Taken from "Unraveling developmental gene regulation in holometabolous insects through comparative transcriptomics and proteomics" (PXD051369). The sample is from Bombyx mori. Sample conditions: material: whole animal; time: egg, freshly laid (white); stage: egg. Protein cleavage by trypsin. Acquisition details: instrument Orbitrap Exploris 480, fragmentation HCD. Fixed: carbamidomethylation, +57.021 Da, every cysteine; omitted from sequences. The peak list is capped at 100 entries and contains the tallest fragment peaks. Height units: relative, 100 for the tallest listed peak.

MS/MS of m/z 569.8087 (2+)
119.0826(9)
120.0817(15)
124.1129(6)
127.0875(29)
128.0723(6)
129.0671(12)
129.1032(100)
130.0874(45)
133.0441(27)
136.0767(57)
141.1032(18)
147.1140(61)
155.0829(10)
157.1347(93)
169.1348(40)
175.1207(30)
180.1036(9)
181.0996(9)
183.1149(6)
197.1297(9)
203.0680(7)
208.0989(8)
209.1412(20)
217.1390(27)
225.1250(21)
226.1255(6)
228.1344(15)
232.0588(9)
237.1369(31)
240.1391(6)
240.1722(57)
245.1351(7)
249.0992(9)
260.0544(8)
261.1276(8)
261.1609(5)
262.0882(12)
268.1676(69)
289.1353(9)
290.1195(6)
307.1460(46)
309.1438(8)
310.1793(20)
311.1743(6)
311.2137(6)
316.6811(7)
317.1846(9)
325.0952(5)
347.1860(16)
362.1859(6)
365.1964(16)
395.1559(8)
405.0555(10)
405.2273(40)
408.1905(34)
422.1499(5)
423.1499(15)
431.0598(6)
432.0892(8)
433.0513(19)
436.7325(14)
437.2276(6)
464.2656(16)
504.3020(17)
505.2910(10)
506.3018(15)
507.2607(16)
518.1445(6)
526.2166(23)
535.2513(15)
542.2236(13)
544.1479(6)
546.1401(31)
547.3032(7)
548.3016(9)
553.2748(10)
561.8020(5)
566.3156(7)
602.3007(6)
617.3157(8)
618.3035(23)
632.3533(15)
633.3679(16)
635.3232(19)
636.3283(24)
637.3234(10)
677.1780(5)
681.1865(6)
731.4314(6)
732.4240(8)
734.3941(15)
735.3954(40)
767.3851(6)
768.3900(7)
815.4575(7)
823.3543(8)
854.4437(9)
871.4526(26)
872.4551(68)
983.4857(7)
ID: [Delta:H(2)C(2)]-IQHVQVTCK
ID confidence: fairly high
Calculated mass: 1137.5965 Da | Explained intensity: 38% | Bonds covered: 7 of 8 | Neutral mass: 1137.603 Da
Matched peaks: 147.11 is y1 | 307.15 is y2 | 408.19 is y3 | 507.26 is y4 | 635.32 is y5 | 734.39 is y6 | 871.45 is y7 | 268.17 is b2 | 405.23 is b3 | 504.30 is b4 | 632.35 is b5 | 316.68 is b5²⁺ | 731.43 is b6 | 129.10 is y1-H2O | 130.09 is y1-NH3 | 289.14 is y2-H2O | 290.12 is y2-NH3 | 617.32 is y5-H2O | 618.30 is y5-NH3 | 815.46 is b7-NH3 | 240.17 is a2 | 365.20 is int(QHV) | 464.27 is int(HVQV) | 133.04 is imm C(cam)